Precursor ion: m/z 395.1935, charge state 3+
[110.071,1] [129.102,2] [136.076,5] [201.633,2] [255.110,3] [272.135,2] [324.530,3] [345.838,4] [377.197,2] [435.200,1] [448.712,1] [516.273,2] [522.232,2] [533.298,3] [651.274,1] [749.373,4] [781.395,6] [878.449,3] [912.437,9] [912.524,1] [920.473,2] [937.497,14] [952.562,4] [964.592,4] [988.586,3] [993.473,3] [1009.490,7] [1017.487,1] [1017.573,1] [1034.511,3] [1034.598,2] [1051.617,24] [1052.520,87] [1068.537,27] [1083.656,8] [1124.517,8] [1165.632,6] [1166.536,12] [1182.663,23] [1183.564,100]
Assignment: DRYSERARM
Confidence: 99%
Molecular formula: C47H78N18O16S
Share of listed intensity explained: 42%
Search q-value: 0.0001
From protein: Lysophosphatidylcholine acyltransferase 1 (LPCAT1, Q8NF37)
Order taken from the database: A7-R8
Interpreted peaks:
1183.564 → p+
1068.537 → y8+
912.437 → y7+
136.076 → immonium Y
749.373 → y6+
533.298 → y4+
1034.511 → b8+
255.110 → b2-NH3+
377.197 → y3+
516.273 → y4-NH3+
272.135 → b2+
522.232 → b4+
435.200 → b3+
651.274 → b5+
1017.487 → b8-NH3+

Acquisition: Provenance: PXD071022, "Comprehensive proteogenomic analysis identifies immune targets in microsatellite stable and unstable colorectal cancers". The biological source of the sample is Homo sapiens. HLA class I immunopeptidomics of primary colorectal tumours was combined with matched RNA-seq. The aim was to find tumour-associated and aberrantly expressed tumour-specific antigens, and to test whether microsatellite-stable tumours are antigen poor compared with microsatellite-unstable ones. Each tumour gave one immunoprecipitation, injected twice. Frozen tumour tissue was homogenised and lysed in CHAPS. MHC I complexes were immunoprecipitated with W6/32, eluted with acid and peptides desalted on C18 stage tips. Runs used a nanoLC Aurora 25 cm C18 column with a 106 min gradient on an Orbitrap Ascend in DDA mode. The sample: material: primary tumor tissue (colon); clinical group: colorectal adenocarcinoma; extract: HLA class I peptides (W6/32 immunoprecipitation). These peptides were analyzed without prior protease digestion. Analysis was carried out on Orbitrap Ascend.